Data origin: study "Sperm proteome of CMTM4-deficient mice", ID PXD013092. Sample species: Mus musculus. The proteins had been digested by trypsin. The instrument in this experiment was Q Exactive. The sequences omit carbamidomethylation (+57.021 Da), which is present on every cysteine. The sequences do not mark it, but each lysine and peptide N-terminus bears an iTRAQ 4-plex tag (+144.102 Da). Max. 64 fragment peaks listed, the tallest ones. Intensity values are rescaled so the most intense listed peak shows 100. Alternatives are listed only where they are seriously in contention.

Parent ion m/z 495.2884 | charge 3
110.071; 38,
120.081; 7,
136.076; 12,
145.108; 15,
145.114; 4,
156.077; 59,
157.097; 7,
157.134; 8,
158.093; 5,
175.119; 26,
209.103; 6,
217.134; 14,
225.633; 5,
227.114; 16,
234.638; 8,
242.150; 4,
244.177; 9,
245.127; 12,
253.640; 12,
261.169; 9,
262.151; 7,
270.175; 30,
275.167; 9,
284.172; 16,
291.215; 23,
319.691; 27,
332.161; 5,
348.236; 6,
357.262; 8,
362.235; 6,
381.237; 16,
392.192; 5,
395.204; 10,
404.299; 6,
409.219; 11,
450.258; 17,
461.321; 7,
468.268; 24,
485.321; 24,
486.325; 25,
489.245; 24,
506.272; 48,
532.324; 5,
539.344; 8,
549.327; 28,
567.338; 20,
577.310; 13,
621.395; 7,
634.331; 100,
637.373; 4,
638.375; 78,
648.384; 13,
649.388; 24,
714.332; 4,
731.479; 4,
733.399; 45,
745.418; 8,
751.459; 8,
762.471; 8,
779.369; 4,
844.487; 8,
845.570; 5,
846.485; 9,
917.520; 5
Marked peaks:
y_1	175.119
y_2	262.151
y_3	409.219
y_4	506.272
y_4²⁺	253.640
y_5	577.310
y_6	634.331
y_7	733.399
y_8	846.485
y_9	917.520
b_1	244.177
b_2	381.237
b_3	468.268
b_3²⁺	234.638
b_4	567.338
b_4²⁺	284.172
b_5	638.375
b_5²⁺	319.691
b_6	751.459
y_1-NH3	158.093
y_2-NH3	245.127
y_3-NH3	392.192
y_4-NH3	489.245
b_3-H2O	450.258
b_3-H2O²⁺	225.633
b_4-H2O	549.327
b_4-H2O²⁺	275.167
a_4	539.344
internal-VG	157.097
internal-PFS	332.161
internal-HSVA	395.204
immonium H	110.071
immonium F	120.081
whole tag	145.108
Putative peptide: VHSVAIVGAPFSR, near certain
Modified residues: only the fixed ones; Chemical formula: C65[13C]3H110N19[15N]O17; Mass error: +0.3 ppm; Explained intensity: 65%; Measured neutral mass: 1482.843 Da; Peptide ends: one end was not made by the enzyme; Residues the ladder does not order: none